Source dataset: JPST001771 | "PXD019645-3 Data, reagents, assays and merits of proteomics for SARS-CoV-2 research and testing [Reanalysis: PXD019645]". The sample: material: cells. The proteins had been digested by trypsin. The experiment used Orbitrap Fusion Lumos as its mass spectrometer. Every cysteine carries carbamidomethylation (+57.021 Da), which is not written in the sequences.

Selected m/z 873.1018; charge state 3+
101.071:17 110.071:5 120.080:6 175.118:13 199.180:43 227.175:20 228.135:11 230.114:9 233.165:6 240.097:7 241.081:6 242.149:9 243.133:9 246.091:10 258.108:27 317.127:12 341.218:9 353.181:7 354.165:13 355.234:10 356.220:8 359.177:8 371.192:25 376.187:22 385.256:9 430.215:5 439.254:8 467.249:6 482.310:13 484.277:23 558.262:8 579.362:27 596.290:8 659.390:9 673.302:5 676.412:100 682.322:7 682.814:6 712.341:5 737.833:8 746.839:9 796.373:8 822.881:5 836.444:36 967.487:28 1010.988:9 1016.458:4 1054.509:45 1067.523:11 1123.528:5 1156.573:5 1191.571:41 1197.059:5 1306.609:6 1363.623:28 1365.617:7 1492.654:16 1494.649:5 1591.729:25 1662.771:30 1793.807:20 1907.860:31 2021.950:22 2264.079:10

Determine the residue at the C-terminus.
R = arginine.

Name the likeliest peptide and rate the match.
LLQELLNMAVEGDHSMCPPPPIR (very strong)

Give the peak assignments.
676.412 = y6+, 1054.509 = y9+, 199.180 = a2+, 1191.571 = y10+, 836.444 = y7+, 1907.860 = y17+, 1662.771 = y15+, 1363.623 = y12+, 967.487 = y8+, 258.108 = int QE, 579.362 = y5+, 371.192 = int LQE, 1591.729 = y14+, 484.277 = b4+, 227.175 = b2+, 1793.807 = y16+, 101.071 = imm. Q, 1492.654 = y13+, 175.118 = y1+, 482.310 = y4+, 317.127 = int NMA, 1067.523 = y19++, 228.135 = int LN, 355.234 = b3+, 246.091 = int NM, 242.149 = int LQ, 230.114 = int QE-CO, 385.256 = y3+, 746.839 = y13++, 659.390 = y6-NH3+, 341.218 = int LLN, 243.133 = int EL, 1010.988 = y18++, 796.373 = y14++, 359.177 = int LNM, 596.290 = y10++, 737.833 = y13-H2O++, 356.220 = int ELL, 353.181 = int LQE-H2O, 682.322 = y12++, 240.097 = int QE-H2O, 1306.609 = y11+, 467.249 = b4-NH3+, 110.071 = imm. H, 1123.528 = y20-NH3++, 673.302 = y12-H2O++, 430.215 = int LNMA, 822.881 = y15-H2O++